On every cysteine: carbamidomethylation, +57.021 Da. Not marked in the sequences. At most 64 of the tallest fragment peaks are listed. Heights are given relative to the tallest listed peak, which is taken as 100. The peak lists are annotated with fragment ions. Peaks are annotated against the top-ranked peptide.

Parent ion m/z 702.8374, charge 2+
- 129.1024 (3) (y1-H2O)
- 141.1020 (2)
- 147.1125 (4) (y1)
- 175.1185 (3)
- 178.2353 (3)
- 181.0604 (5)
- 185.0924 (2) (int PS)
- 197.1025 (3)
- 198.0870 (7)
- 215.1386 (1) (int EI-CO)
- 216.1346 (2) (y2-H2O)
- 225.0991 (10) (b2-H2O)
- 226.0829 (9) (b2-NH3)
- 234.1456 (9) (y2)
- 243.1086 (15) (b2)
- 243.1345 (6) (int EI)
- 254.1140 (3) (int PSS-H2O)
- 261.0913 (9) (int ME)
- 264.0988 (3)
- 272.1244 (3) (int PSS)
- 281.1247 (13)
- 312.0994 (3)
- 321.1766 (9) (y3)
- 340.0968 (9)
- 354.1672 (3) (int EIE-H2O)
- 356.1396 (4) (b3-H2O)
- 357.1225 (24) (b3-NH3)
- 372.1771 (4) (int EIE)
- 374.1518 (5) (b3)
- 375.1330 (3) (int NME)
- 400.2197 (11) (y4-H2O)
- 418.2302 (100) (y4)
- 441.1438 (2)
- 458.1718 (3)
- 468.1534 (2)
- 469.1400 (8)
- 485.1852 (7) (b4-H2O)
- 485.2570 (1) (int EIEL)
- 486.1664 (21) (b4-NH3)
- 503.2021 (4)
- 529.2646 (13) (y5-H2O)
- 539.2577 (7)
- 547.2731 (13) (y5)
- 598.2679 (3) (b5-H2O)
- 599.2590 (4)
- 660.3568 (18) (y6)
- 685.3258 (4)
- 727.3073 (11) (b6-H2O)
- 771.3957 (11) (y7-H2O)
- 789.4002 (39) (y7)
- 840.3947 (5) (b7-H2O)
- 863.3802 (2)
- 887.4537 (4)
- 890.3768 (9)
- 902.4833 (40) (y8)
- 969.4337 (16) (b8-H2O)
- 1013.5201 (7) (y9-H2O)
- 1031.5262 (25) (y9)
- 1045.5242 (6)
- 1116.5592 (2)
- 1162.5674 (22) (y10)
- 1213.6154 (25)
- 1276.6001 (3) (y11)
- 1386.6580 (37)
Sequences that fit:
1. QNMEIELEPSSK 99%
Modified residues: none
Molecular formula: C58H97N15O23S
Precursor mass error: +0.0 ppm
Intensity explained: 75%
Bond coverage: 11 of 11
Source protein: Flocculation protein FLO11 (LOC113504399, A0A7E5WQ43)
Location: 532-543
Organism: Trichoplusia ni
Precursor neutral mass: 1403.660 Da
Stretches of unproven order: none

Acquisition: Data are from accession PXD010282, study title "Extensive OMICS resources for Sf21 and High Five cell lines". The study's record names Spodoptera frugiperda and Trichoplusia ni. Experimental condition: strain: High Five; material: cells; extract: tryptic peptides, high pH reversed-phase prefractionated; method: MaxQuant Andromeda peak list, HCD FTMS. Proteolysis was carried out with trypsin. These are deconvoluted peaks, so an ion of higher charge, the precursor included, can appear at its 1+ m/z.